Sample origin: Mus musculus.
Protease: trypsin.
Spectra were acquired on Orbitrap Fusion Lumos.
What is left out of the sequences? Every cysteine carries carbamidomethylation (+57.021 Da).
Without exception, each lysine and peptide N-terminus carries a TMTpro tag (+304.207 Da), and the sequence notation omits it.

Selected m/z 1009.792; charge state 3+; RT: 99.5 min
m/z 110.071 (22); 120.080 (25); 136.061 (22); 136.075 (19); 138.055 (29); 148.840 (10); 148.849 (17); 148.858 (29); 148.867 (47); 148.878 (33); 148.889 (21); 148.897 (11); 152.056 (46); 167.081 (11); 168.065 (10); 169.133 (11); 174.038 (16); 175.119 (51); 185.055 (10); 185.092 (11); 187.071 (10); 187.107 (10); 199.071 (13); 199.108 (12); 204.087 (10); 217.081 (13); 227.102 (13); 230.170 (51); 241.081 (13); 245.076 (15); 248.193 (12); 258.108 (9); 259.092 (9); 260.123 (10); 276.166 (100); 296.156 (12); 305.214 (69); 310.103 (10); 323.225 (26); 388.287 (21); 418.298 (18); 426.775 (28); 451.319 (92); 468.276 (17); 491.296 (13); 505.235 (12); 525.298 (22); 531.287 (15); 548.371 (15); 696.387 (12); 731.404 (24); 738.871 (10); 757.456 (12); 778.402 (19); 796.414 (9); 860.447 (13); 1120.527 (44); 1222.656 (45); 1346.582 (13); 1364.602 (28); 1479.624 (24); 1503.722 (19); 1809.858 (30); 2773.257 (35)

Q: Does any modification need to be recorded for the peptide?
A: The answer is yes: phosphorylation on S5.

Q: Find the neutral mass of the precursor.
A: In daltons, 3026.354, from (m/z − 1.00728) × 3.

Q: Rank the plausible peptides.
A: KDEGS(+79.97)DIDDEDMEELLNDTR
ID confidence: 0.99

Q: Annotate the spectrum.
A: 276.166 y2; 305.214 whole tag; 175.119 y1; 1222.656 b6-H3PO4; 1120.527 y9; 1809.858 b11-H3PO4; 426.775 b2++; 1364.602 y11; 1479.624 y12; 731.404 y6; 1346.582 y11-H2O; 860.447 y7; 491.296 b3++; 505.235 y4

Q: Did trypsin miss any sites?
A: 1, namely after K1.